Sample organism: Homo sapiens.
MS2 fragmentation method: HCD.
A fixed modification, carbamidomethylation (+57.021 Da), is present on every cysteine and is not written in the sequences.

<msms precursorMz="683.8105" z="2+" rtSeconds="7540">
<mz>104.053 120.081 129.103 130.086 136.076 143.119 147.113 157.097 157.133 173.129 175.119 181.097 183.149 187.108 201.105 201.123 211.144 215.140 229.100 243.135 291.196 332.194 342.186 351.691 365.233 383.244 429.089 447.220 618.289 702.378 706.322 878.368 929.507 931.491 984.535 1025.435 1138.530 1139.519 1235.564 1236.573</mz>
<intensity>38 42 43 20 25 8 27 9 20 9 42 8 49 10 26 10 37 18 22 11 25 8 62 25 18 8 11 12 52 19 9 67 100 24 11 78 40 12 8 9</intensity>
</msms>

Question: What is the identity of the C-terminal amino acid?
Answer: Lysine (K)

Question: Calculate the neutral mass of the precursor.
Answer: Computed: 1365.606 Da. Method: (m/z − 1.00728) × 2.

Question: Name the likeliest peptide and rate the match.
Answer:
* MPLFGDQMDNAK - firm

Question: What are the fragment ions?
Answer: M immonium at 104.053, F immonium at 120.081, y1-H2O at 129.103, y1-NH3 at 130.086, y1 at 147.113, int PL-CO at 183.149, a2 at 201.105, y2-NH3 at 201.123, int PL at 211.144, b2 at 229.100, y3 at 332.194, b3 at 342.186, y4 at 447.220, y11++ at 618.289, y6 at 706.322, y8 at 878.368, y9 at 1025.435, y10 at 1138.530, y11 at 1235.564, y11 13C at 1236.573